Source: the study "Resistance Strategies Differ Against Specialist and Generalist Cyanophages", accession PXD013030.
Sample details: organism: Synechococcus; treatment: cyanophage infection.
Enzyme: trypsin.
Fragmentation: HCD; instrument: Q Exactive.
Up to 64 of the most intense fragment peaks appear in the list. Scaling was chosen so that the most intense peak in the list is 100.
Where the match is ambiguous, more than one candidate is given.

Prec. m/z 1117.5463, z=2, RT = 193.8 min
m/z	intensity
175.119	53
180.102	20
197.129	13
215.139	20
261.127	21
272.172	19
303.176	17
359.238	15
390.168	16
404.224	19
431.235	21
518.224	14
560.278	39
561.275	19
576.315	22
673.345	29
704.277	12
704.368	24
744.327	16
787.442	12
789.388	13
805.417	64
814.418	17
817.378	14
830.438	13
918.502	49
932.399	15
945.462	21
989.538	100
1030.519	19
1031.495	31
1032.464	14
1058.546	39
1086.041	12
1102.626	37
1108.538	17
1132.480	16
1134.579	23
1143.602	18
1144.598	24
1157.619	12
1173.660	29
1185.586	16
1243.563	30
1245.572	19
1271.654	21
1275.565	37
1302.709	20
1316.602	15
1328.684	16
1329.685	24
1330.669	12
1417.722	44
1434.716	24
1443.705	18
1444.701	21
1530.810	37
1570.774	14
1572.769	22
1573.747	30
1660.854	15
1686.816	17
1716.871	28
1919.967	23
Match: LM[+15.9949]EQGELDEAIALTQTATQR (confidence 0.99)
PTMs: oxidation on M2 | Elemental formula: C92H156N26O36S | Mass error: -5.2 ppm | Matched intensity: 47% | Measured neutral mass: 2233.078 Da
Assignments:
* 175.119 = y(1)
* 197.129 = b(2)-64
* 261.127 = b(2)
* 303.176 = y(2)
* 390.168 = b(3)
* 404.224 = y(3)
* 518.224 = b(4)
* 576.315 = y(5)
* 704.368 = y(6)
* 805.417 = y(7)
* 817.378 = b(7)
* 830.438 = y(15)^2
* 918.502 = y(8)
* 932.399 = b(8)
* 989.538 = y(9)
* 1102.626 = y(10)
* 1108.538 = precursor-18^2
* 1132.480 = b(10)
* 1173.660 = y(11)
* 1245.572 = b(11)
* 1302.709 = y(12)
* 1316.602 = b(12)
* 1417.722 = y(13)
* 1530.810 = y(14)
* 1716.871 = y(16)
Likely interfering peptide: TLGQM[+15.9949]LEDGQLDELIEQQR/2 at m/z 1116.54, with b(2) 215.139, y(3) 431.235, y(4) 560.278, y(8) 1030.519, y(9) 1143.602, y(10) 1271.654, y(11) 1328.684, y(12) 1443.705